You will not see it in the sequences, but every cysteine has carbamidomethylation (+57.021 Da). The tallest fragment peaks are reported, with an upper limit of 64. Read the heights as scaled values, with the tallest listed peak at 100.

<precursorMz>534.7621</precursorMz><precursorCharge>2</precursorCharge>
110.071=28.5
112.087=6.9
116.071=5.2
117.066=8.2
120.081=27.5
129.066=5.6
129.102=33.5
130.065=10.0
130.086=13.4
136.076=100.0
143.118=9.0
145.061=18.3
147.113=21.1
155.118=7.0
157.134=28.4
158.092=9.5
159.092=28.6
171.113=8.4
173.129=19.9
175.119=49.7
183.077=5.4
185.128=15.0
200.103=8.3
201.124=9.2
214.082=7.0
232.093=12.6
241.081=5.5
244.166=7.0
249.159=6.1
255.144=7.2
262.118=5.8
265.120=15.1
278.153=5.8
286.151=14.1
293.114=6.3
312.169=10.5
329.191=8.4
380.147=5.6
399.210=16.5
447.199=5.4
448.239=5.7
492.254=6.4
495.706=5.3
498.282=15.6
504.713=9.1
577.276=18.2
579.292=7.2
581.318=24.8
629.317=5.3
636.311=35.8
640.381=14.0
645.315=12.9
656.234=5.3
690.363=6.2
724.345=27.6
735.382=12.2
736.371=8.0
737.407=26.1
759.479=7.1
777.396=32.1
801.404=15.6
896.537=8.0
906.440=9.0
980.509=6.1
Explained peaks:
147.113 → y1
278.153 → y2
577.276 → y5
724.345 → y6
145.061 → b2
232.093 → b3
129.102 → y1-H2O
130.086 → y1-NH3
214.082 → b3-H2O
117.066 → a2
120.081 → Imm-F
Best hit: SGSLFNNAMK (confident)
Mods: none
Chemical formula: C45H73N13O15S
Calculated mass: 1067.5070 Da
Matched intensity: 21%
Backbone bonds with an ion: 6 of 9
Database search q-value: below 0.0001
Protein: Alpha-2-macroglobulin (A2M, G1SQ70)
Species: Oryctolagus cuniculus
Precursor neutral mass: 1067.510 Da
Order taken from the database: S1-G2, N6-A8

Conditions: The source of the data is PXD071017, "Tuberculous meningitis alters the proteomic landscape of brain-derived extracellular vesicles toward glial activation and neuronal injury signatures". Taxon: Oryctolagus cuniculus. Brain-derived extracellular vesicles were isolated from young rabbits with tuberculous meningitis (Mycobacterium tuberculosis infection) and from age-matched uninfected controls. Label-free proteomics compared the EV protein content between infected and uninfected animals, with 5 animals per group. Brain tissue EVs isolated by differential centrifugation and size exclusion chromatography; SDS solubilization, trypsin/LysC digestion, C18 desalting; nanoLC-MS/MS on Orbitrap Exploris 240, 110 min gradient, label-free. Conditions of this sample: material: brain-derived extracellular vesicles. For digestion, trypsin was used. Mass spectrometer used: Orbitrap Exploris 240.